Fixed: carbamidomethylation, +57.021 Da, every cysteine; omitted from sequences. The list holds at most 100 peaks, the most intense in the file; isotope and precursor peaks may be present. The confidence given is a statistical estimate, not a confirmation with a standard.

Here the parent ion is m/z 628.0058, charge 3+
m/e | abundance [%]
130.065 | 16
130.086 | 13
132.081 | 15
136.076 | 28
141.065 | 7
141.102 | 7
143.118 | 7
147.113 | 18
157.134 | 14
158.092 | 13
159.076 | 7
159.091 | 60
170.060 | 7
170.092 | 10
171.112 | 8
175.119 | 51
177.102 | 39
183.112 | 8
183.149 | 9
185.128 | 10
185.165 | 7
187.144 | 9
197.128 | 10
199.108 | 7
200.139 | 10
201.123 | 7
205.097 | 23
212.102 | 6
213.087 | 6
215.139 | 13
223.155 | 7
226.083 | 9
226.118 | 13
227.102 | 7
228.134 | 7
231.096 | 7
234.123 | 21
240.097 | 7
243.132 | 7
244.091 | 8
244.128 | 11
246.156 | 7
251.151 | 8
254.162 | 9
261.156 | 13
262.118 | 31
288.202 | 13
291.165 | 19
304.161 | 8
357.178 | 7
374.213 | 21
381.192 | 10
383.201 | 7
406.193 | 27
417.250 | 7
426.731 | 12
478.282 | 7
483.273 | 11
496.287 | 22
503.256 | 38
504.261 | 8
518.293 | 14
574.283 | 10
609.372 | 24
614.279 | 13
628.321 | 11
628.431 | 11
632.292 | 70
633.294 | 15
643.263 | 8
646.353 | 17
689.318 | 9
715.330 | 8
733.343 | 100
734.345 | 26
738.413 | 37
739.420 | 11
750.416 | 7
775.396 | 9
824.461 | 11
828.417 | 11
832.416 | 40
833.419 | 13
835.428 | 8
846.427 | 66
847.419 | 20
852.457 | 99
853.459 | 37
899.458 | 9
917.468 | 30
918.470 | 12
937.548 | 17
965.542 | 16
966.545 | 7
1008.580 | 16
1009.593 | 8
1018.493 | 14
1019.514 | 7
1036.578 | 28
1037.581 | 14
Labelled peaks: 175.119 y1 +R, 246.156 y2 +A, 374.213 y3 +Q, 503.256 y4 +E, 632.292 y5 +E, 733.343 y6 +T, 846.427 y7 +L, 917.468 y8 +A, 254.162 b2 +RP, 383.201 b3 +E, 496.287 b4 +L, 609.372 b5 +L, 738.413 b6 +E, 852.457 b7 +N, 426.731 b7++, 965.542 b8 +L, 483.273 b8++, 1036.578 b9 +A, 158.092 y1-NH3, 715.330 y6-H2O, 828.417 y7-H2O, 899.458 y8-H2O, 478.282 b4-H2O, 835.428 b7-NH3, 824.461 a7, 937.548 a8, 1008.580 a9, 157.134 internal-LA-CO, 185.128 internal-LA, 187.144 internal-LT-CO, 197.128 internal-LT-H2O, 199.108 internal-PE-CO, 200.139 internal-NL-CO, 213.087 internal-TE-H2O, 215.139 internal-LT, 226.083 internal-EN-H2O, 227.102 internal-PE, 228.134 internal-NL, 231.096 internal-TE, 243.132 internal-EL, 244.091 internal-EN, 357.178 internal-LEN, 504.261 y4 M+1, 633.294 y5 M+1, 734.345 y6 M+1, 739.420 b6 M+1, 853.459 b7 M+1, 918.470 y8 M+1, 966.545 b8 M+1, 1009.593 a9 M+1, 1037.581 b9 M+1
Potential peptides:
- RPELLENLALTEEQAR | 99%
Mods: none
Calculated mass: 1880.9956 Da
Mass error: -0.0 ppm
Share of listed intensity explained: 59%
Cleavages seen: 14 of 15
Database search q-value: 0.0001
Source protein: tRNA (guanine-N(1)-)-methyltransferase (trmD, P0A875)
Position in protein: 220-235

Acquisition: The sample was obtained from Escherichia coli. Protein digestion was performed with trypsin. How were the spectra acquired? On Q Exactive, using HCD.